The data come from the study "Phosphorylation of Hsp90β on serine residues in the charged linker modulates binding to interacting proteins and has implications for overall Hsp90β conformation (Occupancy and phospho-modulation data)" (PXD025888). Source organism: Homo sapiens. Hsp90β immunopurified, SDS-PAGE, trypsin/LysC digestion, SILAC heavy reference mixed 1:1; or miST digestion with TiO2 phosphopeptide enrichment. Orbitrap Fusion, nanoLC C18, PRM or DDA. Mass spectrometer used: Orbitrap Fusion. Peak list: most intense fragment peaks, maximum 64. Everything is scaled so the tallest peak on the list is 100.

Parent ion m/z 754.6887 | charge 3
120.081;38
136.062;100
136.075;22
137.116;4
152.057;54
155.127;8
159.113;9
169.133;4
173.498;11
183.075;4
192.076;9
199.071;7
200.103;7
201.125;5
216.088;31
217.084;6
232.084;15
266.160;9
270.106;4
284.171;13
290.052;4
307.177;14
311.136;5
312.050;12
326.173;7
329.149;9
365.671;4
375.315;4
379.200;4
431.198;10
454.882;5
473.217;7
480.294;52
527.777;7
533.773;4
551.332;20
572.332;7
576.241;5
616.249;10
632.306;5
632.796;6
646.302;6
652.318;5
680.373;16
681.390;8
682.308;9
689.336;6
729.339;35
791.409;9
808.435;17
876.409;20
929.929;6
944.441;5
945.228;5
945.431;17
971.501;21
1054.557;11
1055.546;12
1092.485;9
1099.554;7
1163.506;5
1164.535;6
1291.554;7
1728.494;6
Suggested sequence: R[+10.0083]AS[+79.9663]PNLFSEAQYQEAPVEK[+8.0142] [firm]
Modified residues: a heavy SILAC label on R1, phosphorylation on S3 and a heavy SILAC label on K19 | Calculated mass: 2261.0484 Da | Error: -1.8 ppm | Intensity explained: 50% | Backbone bonds with an ion: 12 of 18 | Source protein: Centrosomal P4.1-associated protein (CPAP, Q9HC77) | Position in protein: 258-276 | Observed mass: 2261.044 Da | Order taken from the database: R1-N5, S8-E9, P16-V17
Fragment matches:
mz,ion
155.127,y1
284.171,y2
480.294,y4
551.332,y5
680.373,y6
808.435,y7
971.501,y8
1099.554,y9
616.249,b5
729.339,b6
876.409,b7
1092.485,b9
1163.506,b10
1291.554,b11
646.302,b11(2+)
137.116,y1-H2O
266.160,y2-H2O
791.409,y7-NH3
307.177,b3-H3PO4
945.431,b8-H2O
473.217,b8-H2O(2+)
199.071,int(SE-H2O)
200.103,int(AQ)
217.084,int(SE)
311.136,int(EAQ-H2O)
326.173,int(PVE)
329.149,int(EAQ)
120.081,imm. F
136.075,imm. Y